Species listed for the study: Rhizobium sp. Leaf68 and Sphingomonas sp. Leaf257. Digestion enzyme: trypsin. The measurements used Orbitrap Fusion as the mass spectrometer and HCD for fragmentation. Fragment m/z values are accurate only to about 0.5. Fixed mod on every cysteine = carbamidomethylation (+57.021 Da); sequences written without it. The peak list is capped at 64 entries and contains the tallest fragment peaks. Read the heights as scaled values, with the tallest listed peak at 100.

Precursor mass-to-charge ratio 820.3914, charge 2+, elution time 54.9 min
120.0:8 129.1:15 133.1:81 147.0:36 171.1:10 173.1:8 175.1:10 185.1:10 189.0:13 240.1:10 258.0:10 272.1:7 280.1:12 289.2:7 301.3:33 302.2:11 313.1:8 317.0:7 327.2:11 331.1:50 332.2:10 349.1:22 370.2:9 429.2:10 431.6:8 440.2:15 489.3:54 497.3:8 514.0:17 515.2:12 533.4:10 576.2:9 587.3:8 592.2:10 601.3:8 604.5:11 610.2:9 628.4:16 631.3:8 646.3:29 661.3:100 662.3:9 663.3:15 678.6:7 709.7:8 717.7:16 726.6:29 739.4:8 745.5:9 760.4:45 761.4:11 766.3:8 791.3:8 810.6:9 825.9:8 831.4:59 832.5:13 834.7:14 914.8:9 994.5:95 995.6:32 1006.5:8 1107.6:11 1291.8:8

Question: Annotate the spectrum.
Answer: 175.1 y1 +R, 289.2 y2 +N, 489.3 y4 +VT, 661.3 y6 +GD, 760.4 y7 +V, 831.4 y8 +A, 994.5 y9 +Y, 1107.6 y10 +I, 1291.8 y12 +PS, 726.6 y13^2 +C, 189.0 b2 +ST, 349.1 b3 +C, 646.3 b6 +PSI, 272.1 y2-NH3, 587.3 y5-NH3, 171.1 b2-H2O, 331.1 b3-H2O, 628.4 b6-H2O, 791.3 b7-H2O, 662.3 y6+i, 761.4 y7+i, 832.5 y8+i, 995.6 y9+i

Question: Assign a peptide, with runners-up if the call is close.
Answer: STCPSIYAVGDVTNR
How sure: 0.99
Lower-ranked matches: none found

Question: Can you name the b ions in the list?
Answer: b2, b3 and b6.

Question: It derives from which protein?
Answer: Glutathione reductase (gor, A0A7Y7US11, Sphingomonas sanguinis), residues 295 to 309 (other genes whose proteins hold it: 3).